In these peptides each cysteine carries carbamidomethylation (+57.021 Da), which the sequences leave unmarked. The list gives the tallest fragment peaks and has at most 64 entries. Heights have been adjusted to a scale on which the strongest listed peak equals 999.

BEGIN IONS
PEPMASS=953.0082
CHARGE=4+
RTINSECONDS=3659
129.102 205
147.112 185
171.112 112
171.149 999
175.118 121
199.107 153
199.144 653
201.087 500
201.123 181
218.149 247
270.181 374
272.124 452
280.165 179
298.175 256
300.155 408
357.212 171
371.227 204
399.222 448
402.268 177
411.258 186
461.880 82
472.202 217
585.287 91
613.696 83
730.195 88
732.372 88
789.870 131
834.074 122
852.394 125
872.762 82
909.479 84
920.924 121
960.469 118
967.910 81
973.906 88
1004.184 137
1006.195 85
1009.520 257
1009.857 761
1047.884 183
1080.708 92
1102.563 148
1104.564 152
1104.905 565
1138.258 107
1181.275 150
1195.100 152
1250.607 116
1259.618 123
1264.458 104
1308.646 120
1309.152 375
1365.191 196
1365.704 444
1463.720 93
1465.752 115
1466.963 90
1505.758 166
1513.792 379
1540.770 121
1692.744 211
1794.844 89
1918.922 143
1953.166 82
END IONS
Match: VVAEVGDIPTVLVQNKIDLLDDSCIKNEEAEALAK - 90%
Mods: only the fixed ones; Mass error: +5.8 ppm; Bond coverage: 14 of 34; Precursor neutral mass: 3808.004 Da; Order not fixed by the main ion series: G6-I8, P9-V11, V13-Q14, N15-D18, D21-I25, K26-E31, A32-L33
Fragment annotation:
- y(1)-H2O, 129.102
- y(1), 147.112
- a(2), 171.149
- b(2), 199.144
- y(2)-NH3, 201.123
- y(2), 218.149
- b(3), 270.181
- internal VGD, 272.124
- internal PTV-H2O, 280.165
- internal PTV, 298.175
- internal VAE, 300.155
- internal KID, 357.212
- a(4), 371.227
- b(4), 399.222
- y(4), 402.268
- internal IPTV, 411.258
- y(23)^3, 872.762
- y(27)^3, 1009.520
- y(27)^3 13C, 1009.857
- y(10), 1102.563
- y(30)^3, 1104.564
- y(30)^3 13C, 1104.905
- y(21)^2, 1195.100
- y(22)-NH3^2, 1250.607
- y(23)^2, 1308.646
- y(24)^2, 1365.191
- y(24)^2 13C, 1365.704
- y(27)^2, 1513.792
- y(15), 1692.744
- y(17), 1918.922

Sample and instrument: The sample is from Homo sapiens. Experimental condition: clinical group: histologically normal; time: fetal; material: testis; extract: basic reversed-phase peptide fractionation; method: basic reversed-phase fractionation, LTQ Orbitrap Elite; fraction: 26. Digestion was done with trypsin. Fragment ions were generated by HCD.